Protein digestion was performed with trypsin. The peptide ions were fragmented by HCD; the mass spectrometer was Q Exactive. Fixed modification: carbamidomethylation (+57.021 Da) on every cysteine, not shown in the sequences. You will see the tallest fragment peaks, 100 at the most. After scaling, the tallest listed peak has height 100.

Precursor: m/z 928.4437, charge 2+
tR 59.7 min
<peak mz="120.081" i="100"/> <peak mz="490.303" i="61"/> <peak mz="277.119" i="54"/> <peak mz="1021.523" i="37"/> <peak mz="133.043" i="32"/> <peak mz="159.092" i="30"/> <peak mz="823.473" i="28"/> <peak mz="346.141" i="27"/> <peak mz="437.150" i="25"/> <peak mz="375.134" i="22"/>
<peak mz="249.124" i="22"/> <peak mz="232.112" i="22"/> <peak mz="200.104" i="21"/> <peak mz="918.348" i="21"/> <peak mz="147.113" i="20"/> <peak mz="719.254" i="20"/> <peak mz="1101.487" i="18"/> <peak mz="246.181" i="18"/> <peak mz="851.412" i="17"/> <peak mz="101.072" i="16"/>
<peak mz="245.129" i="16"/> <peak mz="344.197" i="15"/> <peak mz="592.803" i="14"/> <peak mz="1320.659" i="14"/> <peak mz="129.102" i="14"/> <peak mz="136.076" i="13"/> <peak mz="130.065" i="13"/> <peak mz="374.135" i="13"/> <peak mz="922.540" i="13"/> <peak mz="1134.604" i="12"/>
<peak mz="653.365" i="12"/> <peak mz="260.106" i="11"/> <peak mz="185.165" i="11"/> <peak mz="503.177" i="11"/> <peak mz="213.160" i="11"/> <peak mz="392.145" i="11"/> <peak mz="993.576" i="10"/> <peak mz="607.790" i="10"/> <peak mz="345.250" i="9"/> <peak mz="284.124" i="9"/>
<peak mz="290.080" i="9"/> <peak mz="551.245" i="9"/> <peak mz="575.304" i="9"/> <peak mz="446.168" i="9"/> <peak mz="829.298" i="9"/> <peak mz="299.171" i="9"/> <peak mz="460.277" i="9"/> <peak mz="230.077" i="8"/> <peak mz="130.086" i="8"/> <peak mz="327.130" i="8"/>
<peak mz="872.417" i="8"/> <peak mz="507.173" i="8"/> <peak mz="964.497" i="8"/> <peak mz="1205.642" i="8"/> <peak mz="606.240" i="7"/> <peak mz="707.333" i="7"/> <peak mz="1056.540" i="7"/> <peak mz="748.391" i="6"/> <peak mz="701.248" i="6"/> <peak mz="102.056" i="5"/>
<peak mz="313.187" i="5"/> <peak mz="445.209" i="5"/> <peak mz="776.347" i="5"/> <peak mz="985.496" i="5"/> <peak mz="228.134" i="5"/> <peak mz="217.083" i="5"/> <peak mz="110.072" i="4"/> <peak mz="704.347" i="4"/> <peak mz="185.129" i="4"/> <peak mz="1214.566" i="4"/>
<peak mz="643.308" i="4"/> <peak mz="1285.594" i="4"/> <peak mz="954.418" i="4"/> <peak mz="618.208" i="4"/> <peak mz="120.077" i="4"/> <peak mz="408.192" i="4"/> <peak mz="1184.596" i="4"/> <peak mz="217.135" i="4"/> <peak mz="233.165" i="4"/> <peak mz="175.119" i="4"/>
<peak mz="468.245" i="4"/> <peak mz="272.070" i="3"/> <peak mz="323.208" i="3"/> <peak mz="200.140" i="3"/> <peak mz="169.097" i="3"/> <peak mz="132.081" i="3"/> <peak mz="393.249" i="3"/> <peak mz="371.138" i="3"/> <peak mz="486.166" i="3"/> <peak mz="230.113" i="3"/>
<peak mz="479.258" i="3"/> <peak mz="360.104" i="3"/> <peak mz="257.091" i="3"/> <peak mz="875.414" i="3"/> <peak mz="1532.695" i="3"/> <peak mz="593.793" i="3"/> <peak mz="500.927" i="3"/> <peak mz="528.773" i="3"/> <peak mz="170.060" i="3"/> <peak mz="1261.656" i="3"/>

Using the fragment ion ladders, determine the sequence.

Taking the precursor at m/z 928.4437 with its charge of 2+, we get a neutral mass of 1854.873 Da.

y ions read from the C-terminal end; the starting point is water plus a proton (19.018):
y1 147.113: +128.095 = K
y2 246.181: +99.068 = V
y3 345.250: +99.069 = V
y4 460.277: +115.027 = D
y5 575.304: +115.027 = D
y6 704.347: +129.043 = E
y7 851.412: +147.065 = F
y8 964.497: +113.085 = L/I
y9 1021.523: +57.026 = G
y10 1134.604: +113.081 = L/I
y11 1205.642: +71.038 = A
y12 1320.659: +115.017 = D
Interval from the last y ion to the full peptide (MH+): 535.22 = an unresolved gap

b ladder as read from the N-terminus, with a proton (1.007) as the base:
b2 277.119: +276.112 = a gap that may be E + F (this step gives no order)
b3 437.150: +160.031 = C(+57.02)

The complement of y 1320.659 lies 99.08 from b 437.150: V

Together the steps give <276.112>CVDALGLFEDDVVK, with each open stretch written as its mass. Read L as L or I.

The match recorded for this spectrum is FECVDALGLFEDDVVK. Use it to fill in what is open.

276.112 = FE (calculated 276.111)
Calculated mass 1854.871 Da; observed 1854.873 Da.

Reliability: 99%
Peak identities: 120.081 [immonium F], 277.119 [b2], 1021.523 [y9], 133.043 [immonium C(cam)], 437.150 [b3], 375.134 [int. CVD], 249.124 [a2], 147.113 [y1], 246.181 [y2], 851.412 [y7], 1320.659 [y12], 129.102 [y1-H2O], 374.135 [int. FED-H2O], 1134.604 [y10], 392.145 [int. FED], 345.250 [y3], 575.304 [y5], 446.168 [int. CVDA], 460.277 [y4], 130.086 [y1-NH3], 507.173 [int. FEDD], 964.497 [y8], 1205.642 [y11], 102.056 [immonium E], 704.347 [y6], 360.104 [int. EDD]